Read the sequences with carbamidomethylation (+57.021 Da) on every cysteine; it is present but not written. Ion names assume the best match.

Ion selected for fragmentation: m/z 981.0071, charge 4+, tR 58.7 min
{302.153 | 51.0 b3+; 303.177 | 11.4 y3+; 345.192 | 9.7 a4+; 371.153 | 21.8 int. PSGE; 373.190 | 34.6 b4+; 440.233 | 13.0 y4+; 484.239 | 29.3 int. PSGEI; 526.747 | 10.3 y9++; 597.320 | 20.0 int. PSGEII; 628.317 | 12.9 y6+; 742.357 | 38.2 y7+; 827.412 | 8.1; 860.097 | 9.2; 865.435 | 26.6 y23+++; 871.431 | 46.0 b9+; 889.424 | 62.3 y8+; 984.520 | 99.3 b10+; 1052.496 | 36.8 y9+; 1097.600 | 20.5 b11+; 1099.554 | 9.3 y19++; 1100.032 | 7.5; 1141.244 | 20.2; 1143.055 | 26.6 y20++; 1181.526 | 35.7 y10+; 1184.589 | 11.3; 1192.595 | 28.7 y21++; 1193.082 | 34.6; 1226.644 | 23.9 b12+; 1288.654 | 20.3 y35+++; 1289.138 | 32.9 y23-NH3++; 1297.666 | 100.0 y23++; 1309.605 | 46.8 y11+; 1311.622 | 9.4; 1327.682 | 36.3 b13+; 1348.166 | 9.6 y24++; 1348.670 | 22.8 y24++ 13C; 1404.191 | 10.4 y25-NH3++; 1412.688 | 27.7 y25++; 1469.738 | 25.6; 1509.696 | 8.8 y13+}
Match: GLMAKPSGEIIETPIVSNFKEGLTVQEYFNSTHGAR
How sure: strong, 90%
Not ruled out: nothing close
Elemental formula: C174H274N46O55S; Mass error: +5.5 ppm; Intensity explained: 89%; Protein: DNA-directed RNA polymerase subunit beta' (rpoC, Q9AAU1); Position in protein: 741-776; Species: Caulobacter vibrioides; Precursor neutral mass: 3919.999 Da

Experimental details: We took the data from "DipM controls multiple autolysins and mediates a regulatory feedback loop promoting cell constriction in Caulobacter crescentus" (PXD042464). Origin (species): Caulobacter vibrioides. Experimental condition: strain: NA1000 derivative; material: cells; extract: anti-FLAG co-immunoprecipitation after formaldehyde crosslinking. Digestion was done with trypsin. How were the spectra acquired? On Q Exactive Plus, using HCD.